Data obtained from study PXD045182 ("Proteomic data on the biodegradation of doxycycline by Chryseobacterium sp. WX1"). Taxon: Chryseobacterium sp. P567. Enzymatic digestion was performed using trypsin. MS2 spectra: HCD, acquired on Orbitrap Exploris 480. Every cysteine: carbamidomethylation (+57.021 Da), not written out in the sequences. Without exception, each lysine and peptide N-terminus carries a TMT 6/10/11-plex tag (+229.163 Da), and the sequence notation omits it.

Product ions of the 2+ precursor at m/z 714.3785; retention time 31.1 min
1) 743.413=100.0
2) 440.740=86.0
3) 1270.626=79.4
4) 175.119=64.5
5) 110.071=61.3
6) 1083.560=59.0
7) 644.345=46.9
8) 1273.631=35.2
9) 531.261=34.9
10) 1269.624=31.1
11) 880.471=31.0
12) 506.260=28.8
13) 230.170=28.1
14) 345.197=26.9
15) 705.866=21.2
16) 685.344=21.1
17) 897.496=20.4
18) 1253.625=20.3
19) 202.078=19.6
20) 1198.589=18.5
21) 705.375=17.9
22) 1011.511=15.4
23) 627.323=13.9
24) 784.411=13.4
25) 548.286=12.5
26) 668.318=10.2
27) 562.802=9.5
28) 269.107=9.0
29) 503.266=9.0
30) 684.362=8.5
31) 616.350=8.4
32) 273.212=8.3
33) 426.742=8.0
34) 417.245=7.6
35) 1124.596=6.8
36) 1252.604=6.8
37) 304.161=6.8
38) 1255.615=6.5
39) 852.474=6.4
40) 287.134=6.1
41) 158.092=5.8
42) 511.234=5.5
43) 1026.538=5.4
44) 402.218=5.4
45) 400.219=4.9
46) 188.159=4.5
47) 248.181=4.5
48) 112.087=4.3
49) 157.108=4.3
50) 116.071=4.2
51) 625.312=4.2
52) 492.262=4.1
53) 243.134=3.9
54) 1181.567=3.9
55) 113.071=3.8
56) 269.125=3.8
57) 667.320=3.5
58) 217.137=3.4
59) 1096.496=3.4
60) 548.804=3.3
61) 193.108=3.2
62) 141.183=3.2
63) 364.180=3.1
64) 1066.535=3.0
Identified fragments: y1 +R = 175.119, y2 +E = 304.161, y3 +L = 417.245, y4 +M = 548.286, y5 +H = 685.344, y6 +V = 784.411, y7 +L = 897.496, y8 +E = 1026.538, y9 +G = 1083.560, b1 +D = 345.197, b2 +G = 402.218, b3 +E = 531.261, b4 +L = 644.345, b5 +V = 743.413, b6 +H = 880.471, b6(2+) = 440.740, b7 +M = 1011.511, b7(2+) = 506.260, b8 +L = 1124.596, b8(2+) = 562.802, b9(2+) +E = 627.323, y1-H2O = 157.108, y1-NH3 = 158.092, y2-NH3 = 287.134, y3-NH3 = 400.219, y5-NH3 = 668.318, y9-NH3 = 1066.535, a3 = 503.266, a4 = 616.350, a6 = 852.474, p-H2O(2+) = 705.375, p-NH3(2+) = 705.866, int. EL = 243.134, int. HM = 269.107, int. HMLE = 511.234, Imm-H = 110.071, Imm-R-NH3 = 112.087, intact tag = 230.170
Proposed sequence: DGELVHMLER - 0.99
Modifications: only the fixed ones | Theoretical neutral mass: 1426.7441 Da | Mass error: -1.2 ppm | Precursor neutral mass: 1426.742 Da | Order taken from the database: none